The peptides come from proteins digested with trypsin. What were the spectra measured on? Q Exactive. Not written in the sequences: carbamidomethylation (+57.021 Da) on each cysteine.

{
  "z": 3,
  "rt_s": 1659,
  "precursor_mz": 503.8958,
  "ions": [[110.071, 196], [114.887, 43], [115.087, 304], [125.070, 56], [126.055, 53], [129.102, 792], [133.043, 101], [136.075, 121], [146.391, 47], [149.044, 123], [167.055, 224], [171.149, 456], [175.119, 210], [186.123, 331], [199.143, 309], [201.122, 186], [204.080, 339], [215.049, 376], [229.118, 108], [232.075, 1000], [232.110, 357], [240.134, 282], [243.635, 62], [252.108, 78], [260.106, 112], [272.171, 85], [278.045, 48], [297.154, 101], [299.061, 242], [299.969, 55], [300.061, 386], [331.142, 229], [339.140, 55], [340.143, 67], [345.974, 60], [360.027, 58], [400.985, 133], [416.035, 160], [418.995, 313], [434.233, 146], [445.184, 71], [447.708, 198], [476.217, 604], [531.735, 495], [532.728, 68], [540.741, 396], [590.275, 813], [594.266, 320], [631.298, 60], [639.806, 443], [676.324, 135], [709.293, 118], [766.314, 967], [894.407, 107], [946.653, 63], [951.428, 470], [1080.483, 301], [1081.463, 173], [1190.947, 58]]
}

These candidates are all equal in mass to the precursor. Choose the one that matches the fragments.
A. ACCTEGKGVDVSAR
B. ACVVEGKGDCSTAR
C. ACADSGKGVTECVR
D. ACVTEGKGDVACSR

Choose B, ACVVEGKGDCSTAR.

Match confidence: almost certain
Ion assignments:
C(cam) immonium	133.043
internal VV-28	171.149
y1	175.119
internal GK	186.123
internal VV	199.143
internal VE-28	201.122
a2	204.080
internal VE	229.118
b2	232.075
internal CV-28	232.110
internal CV	260.106
b3	331.142
y4	434.233
y8(2+)	447.708
y9(2+)	476.217
y10-18(2+)	531.735
y10(2+)	540.741
y11(2+)	590.275
y5	594.266
y12-17(2+)	631.298
y12(2+)	639.806
y6	709.293
y7	766.314
y8	894.407
y9	951.428